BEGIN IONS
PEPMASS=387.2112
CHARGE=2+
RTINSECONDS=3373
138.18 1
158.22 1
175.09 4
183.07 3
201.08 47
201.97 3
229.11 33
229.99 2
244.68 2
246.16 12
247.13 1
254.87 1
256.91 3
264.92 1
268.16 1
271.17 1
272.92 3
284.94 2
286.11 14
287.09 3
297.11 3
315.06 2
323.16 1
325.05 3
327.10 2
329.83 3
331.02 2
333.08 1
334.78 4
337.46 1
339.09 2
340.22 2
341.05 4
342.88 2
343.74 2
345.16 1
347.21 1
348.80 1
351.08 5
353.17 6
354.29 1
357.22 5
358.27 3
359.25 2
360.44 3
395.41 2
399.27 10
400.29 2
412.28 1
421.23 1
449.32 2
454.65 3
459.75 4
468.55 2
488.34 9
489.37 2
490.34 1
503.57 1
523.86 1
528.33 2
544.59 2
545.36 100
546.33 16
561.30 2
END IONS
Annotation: y1 175.09 | y2 246.16 | y4 488.34 | y5 545.36 | b2 229.11 | b3 286.11 | b4 399.27 | y3-18 357.22 | a2 201.08 | b4 M+1 400.29 | y4 M+1 489.37 | y5 M+1 546.33
Shortlist:
  DLGIEAR, probability 98%
Calculated mass: 772.4079 Da | Precursor mass error: -0.1 ppm | Protein: Probable isocitrate dehydrogenase [NADP], mitochondrial (idp1, O14254) | Position in protein: 74-80 | Observed mass: 772.408 Da | Order taken from the database: D1-L2

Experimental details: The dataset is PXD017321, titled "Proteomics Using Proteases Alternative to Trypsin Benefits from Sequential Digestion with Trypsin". Sampled organism(s): Schizosaccharomyces pombe OY26. The study compares proteases alternative to trypsin (elastase, AspN, GluC, chymotrypsin, proteinase K), alone or in sequential digestion with trypsin, for protein identification and sequence coverage in fission yeast whole cell lysates. The runs deposited here are replicate digests of one lysate with AspN or GluC. Sample conditions: strain: oy26; material: whole cell lysate; extract: in-gel digest with AspN. Proteins were cut into peptides with Asp-N. Data were collected with CID fragmentation on LTQ Orbitrap Elite. Low-resolution MS/MS; allow 0.5 m/z on fragment masses.